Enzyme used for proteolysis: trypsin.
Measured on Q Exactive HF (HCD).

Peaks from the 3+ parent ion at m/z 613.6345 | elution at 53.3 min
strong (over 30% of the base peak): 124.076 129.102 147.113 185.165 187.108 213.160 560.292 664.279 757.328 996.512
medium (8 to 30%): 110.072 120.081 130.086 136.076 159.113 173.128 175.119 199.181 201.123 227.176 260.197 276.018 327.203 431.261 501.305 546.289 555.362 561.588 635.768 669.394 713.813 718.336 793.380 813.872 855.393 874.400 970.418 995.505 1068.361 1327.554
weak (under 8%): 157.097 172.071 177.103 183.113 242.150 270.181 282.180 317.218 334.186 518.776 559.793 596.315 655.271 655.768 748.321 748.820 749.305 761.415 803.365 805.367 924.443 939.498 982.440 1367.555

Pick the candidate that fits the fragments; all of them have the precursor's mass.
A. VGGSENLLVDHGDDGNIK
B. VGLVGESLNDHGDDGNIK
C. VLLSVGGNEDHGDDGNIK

C, that is, VLLSVGGNEDHGDDGNIK.

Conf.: 0.99
Peak identities: 185.165 a2, 213.160 b2, 129.102 y1-H2O, 664.279 y13++, 147.113 y1, 757.328 y15++, 187.108 SV internal, 199.181 LL-CO internal, 130.086 y1-NH3, 713.813 y14++, 813.872 y16++, 718.336 y7, 855.393 y8, 431.261 y4, 159.113 SV-CO internal, 201.123 LS internal, 260.197 y2, 110.072 imm. H, 227.176 LL internal, 546.289 y5, 1327.554 y13, 970.418 y9, 635.768 y12++, 173.128 LS-CO internal, 655.768 y13-NH3++, 748.820 y15-NH3++, 183.113 LS-H2O internal, 157.097 VG internal, 172.071 GN internal, 748.321 y15-H2O++, 655.271 y13-H2O++